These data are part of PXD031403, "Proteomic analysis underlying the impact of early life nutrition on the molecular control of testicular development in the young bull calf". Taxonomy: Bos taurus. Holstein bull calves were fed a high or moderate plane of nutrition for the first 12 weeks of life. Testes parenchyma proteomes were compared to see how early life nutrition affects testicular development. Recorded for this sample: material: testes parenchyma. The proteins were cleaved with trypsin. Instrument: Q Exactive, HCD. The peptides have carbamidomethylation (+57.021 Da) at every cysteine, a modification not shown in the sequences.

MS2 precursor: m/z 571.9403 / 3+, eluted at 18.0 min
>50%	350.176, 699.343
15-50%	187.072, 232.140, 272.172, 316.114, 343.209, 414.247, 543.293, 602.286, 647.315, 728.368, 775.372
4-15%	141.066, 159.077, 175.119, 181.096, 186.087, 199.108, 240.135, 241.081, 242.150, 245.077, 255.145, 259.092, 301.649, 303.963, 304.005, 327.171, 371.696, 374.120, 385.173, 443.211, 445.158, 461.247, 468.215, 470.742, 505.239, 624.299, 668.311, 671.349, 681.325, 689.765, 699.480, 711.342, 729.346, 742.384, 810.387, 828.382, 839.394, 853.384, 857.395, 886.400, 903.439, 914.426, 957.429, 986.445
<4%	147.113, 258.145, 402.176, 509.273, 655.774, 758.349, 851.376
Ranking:
1) EKPTADSAGEGQEAAPR: 0.99
PTMs: none; Molecular formula: C69H112N22O29; Mass error: +1.5 ppm; Bond coverage: 11 of 16; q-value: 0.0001; Precursor neutral mass: 1712.799 Da
Peak identities:
- 175.119: y1
- 240.135: b2-H2O
- 255.145: y2-NH3
- 258.145: b2
- 272.172: y2
- 327.171: y6-H2O++
- 343.209: y3
- 385.173: internal PTAD
- 414.247: y4
- 509.273: b5-H2O
- 543.293: y5
- 624.299: b6-H2O
- 671.349: y6
- 728.368: y7
- 729.346: b7
- 839.394: b9-H2O
- 857.395: b9
- 914.426: y9
- 986.445: b10